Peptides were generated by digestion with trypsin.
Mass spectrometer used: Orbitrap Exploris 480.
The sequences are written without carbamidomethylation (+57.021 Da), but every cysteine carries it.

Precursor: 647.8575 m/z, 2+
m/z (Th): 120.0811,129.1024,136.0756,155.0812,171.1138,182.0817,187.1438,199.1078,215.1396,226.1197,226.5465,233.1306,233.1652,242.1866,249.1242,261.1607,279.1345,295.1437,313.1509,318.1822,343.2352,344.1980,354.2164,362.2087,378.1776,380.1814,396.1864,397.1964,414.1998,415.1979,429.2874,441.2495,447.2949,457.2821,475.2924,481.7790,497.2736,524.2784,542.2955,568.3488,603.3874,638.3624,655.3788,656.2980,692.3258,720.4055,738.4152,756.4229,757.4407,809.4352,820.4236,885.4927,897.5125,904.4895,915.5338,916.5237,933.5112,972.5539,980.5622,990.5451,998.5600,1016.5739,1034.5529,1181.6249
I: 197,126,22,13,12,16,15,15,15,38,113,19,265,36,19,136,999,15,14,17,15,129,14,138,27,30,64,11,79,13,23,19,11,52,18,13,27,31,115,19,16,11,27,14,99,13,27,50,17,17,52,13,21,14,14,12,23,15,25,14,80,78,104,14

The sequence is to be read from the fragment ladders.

The precursor is at m/z 647.8575, its charge is 2+, and its neutral mass is 1293.700 Da.

From the C-terminus, the y series, with water plus one proton (19.018) as its origin:
y1 182.0817: +163.0639 = Y
y2 279.1345: +97.0528 = P
y3 380.1814: +101.0469 = T
y 692.3258: +312.1444 = a gap that this step does not resolve
y 820.4236: +128.0978 = K
y 933.5112: +113.0876 = L/I
y 1034.5529: +101.0417 = T
y 1181.6249: +147.0720 = F
The whole peptide (MH+) lies 113.08 above the last y ion, matching L/I

b fragments, read from the N-terminus, starting with one proton (1.007):
b2 261.1607: +260.1534 = a gap that fits F + L/I (order open)
b3 362.2087: +101.0480 = T
b4 475.2924: +113.0837 = L/I
b5 603.3874: +128.0950 = K
b 915.5338: +312.1464 = a gap that this step does not resolve
b 1016.5739: +101.0401 = T
Final b -> MH+ less water: 260.12 = a gap that fits L/I + M(+15.99), or P + Y (order open)

The steps fix LFTLK[312.1464 Da]TPY, where a mass stands for residues that they leave open. Each L may be isoleucine.

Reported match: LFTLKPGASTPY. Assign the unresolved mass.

312.1464 Da is PGAS, whose residues add up to 312.143.
Its calculated mass is 1293.697 Da, and the precursor gives 1293.700.

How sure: 0.99
Identified fragments: 120.0811 is F immonium; 136.0756 is Y immonium; 155.0812 is int(PG); 171.1138 is int(TP-CO); 182.0817 is y1+; 187.1438 is int(TL-CO); 199.1078 is int(TP); 215.1396 is int(TL); 226.1197 is int(PGA); 233.1652 is a2+; 242.1866 is int(LK); 249.1242 is int(FT); 261.1607 is b2+; 279.1345 is y2+; 313.1509 is int(PGAS); 343.2352 is int(TLK); 344.1980 is b3-H2O+; 354.2164 is int(KPGA); 362.2087 is b3+; 380.1814 is y3+; 414.1998 is int(PGAST); 447.2949 is a4+; 457.2821 is b4-H2O+; 475.2924 is b4+; 603.3874 is b5+; 692.3258 is y7+; 820.4236 is y8+; 915.5338 is b9+; 933.5112 is y9+; 998.5600 is b10-H2O+; 1016.5739 is b10+; 1034.5529 is y10+; 1181.6249 is y11+